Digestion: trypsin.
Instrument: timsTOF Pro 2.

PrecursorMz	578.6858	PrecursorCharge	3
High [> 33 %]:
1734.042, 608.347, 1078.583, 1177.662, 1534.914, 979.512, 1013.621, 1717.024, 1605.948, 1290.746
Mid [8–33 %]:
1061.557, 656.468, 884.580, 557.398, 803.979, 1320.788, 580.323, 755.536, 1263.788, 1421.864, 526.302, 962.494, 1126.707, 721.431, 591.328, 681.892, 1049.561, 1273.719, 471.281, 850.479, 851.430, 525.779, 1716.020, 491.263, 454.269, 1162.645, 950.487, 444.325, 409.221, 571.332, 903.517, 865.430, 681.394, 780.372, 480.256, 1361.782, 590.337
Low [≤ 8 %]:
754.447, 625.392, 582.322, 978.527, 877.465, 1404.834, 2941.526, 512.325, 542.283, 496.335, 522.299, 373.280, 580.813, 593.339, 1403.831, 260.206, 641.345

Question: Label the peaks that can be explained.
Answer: 373.280: y3 | 409.221: internal LTGH | 444.325: y4 | 454.269: b5-17 | 557.398: y5 | 580.323: b11-18^2 | 580.813: b11-17^2 | 590.337: b6-18 | 591.328: b6-17 | 608.347: b6 | 656.468: y6 | 681.394: b13^2 | 721.431: b7 | 755.536: y7 | 850.479: b8 | 884.580: y8 | 962.494: b9-17 | 979.512: b9 | 1013.621: y9 | 1061.557: b10-17 | 1078.583: b10 | 1126.707: y10 | 1177.662: b11 | 1263.788: y11 | 1273.719: b12-17 | 1290.746: b12 | 1320.788: y12 | 1361.782: b13 | 1403.831: y13-18 | 1404.834: y13-17 | 1421.864: y13 | 1534.914: y14 | 1605.948: y15 | 1734.042: prec

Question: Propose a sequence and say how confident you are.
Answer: KALTGHLEEVVLALLK
Est. probability: 99%
Alternatives: n/a

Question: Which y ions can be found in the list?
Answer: y3, y4, y5, y6, y7, y8, y9, y10, y11, y12, y13, y14 and y15.

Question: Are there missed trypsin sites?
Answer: 1 left uncut: after K1.

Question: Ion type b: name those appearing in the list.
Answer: b6, b7, b8, b9, b10, b11, b12 and b13.